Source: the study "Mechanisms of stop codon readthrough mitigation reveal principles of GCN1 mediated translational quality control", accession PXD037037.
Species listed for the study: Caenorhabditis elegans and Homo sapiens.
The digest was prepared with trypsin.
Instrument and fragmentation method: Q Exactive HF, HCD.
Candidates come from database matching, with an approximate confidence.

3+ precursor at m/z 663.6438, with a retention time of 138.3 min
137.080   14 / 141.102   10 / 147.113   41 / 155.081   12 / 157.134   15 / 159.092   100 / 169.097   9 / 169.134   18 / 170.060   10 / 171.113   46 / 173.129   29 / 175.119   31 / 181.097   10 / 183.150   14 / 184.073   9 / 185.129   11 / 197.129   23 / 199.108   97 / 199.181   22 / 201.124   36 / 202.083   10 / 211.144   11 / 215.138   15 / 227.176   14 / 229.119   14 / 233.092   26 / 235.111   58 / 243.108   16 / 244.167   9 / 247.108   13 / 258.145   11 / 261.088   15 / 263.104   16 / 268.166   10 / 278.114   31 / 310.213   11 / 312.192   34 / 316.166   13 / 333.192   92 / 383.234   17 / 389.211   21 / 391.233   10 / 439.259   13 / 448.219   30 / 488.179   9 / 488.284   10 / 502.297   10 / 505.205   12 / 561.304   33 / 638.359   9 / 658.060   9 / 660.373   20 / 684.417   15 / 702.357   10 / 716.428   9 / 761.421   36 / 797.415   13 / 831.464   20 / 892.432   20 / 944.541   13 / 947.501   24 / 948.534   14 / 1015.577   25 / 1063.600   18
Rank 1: YNSGTYNNQWTVLDWK (prob. 99%)
Mass error: +1.6 ppm
Intensity explained: 32%
Bonds covered: 8 of 15
Organism: Caenorhabditis elegans
Order not fixed by the main ion series: Y1-N2, S3-Q9
Assigned peaks: y1 (147.11) | W immonium (159.09) | b2-NH3 (261.09) | b2 (278.11) | y2-NH3 (316.17) | y2 (333.19) | y3 (448.22) | b5-H2O (505.21) | y4 (561.30) | y5 (660.37) | y6 (761.42) | y7 (947.50)